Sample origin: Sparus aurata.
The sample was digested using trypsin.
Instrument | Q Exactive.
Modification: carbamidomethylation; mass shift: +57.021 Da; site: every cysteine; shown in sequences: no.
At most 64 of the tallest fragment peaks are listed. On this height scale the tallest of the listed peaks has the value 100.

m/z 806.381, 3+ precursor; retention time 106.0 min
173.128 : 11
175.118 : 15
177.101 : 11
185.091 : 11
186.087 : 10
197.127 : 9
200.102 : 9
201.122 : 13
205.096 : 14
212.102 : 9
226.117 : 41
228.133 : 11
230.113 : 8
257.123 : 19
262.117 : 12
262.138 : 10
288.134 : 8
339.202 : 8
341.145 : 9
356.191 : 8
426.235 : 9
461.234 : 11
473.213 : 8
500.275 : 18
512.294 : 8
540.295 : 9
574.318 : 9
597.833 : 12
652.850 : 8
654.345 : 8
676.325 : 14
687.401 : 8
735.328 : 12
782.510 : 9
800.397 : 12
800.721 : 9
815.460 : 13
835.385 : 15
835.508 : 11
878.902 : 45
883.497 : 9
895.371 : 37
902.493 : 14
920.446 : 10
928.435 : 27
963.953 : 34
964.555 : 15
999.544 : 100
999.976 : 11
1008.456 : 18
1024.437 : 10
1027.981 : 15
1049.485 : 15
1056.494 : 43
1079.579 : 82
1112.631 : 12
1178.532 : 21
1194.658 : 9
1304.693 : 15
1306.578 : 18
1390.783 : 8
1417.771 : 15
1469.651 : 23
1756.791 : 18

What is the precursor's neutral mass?
The expression (m/z − 1.00728) × 3 evaluates to 2416.121 Da.

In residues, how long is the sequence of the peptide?
22 residues long.

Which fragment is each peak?
m/z 262.138: y2
m/z 676.325: y5
m/z 920.446: y7
m/z 1049.485: y8
m/z 1178.532: y9
m/z 1306.578: y10
m/z 1469.651: y11
m/z 735.328: y11++
m/z 1756.791: y14
m/z 878.902: y14++
m/z 928.435: y15++
m/z 963.953: y16++
m/z 1027.981: y18++
m/z 1056.494: y19++
m/z 835.385: b10
m/z 288.134: b3-H2O
m/z 473.213: b6-H2O
m/z 186.087: GGA internal
m/z 200.102: GAA internal
m/z 257.123: GGAA internal
m/z 262.117: GFG internal

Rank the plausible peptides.
TGFGGAAVSSLYQEEMIREEDK - confident

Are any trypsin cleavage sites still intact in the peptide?
Missed cleavage count: 1; located after R18.

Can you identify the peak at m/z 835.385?
mz=835.385; ion=b10; description=the first 10 residues (TGFGGAAVSS), charge 1+

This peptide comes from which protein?
Acyl-CoA-binding domain-containing protein 6 (ACBD6, A0A671YL27), residues 156 to 177.